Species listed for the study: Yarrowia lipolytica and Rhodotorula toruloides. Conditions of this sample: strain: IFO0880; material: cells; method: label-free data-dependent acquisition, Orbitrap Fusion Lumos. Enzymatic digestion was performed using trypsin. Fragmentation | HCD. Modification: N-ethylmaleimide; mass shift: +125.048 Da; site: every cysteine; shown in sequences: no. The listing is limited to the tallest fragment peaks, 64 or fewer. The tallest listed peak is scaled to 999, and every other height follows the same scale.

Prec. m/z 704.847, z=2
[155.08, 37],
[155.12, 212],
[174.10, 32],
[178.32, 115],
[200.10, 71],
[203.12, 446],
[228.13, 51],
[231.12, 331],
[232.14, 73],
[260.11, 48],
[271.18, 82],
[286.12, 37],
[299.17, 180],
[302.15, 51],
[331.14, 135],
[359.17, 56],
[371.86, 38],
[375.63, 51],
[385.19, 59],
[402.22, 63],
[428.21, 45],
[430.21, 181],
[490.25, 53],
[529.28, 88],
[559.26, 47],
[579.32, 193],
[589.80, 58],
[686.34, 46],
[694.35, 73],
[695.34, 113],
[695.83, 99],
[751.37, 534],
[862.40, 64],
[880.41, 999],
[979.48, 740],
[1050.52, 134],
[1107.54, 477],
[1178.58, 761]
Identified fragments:
  232.14 y2 +GR
  579.32 y5 +TFV
  694.35 y6 +D
  751.37 y7 +G
  880.41 y8 +E
  979.48 y9 +V
  490.25 y9^2
  1050.52 y10 +A
  1107.54 y11 +G
  1178.58 y12 +A
  589.80 y12^2
  231.12 b2 +VM
  302.15 b3 +A
  359.17 b4 +G
  430.21 b5 +A
  529.28 b6 +V
  862.40 y8-H2O
  203.12 a2
  402.22 a5
  695.83 precursor-H2O^2
  200.10 AGA internal
  228.13 GAV internal
  260.11 MAG internal
  299.17 AGAV internal
  331.14 MAGA internal
Ranking:
1. VMAGAVEGDTFVGR | 0.99
Calculated mass: 1407.6816 Da
Bonds covered: 9 of 13
Order taken from the database: V1-M2, T10-V12, G13-R14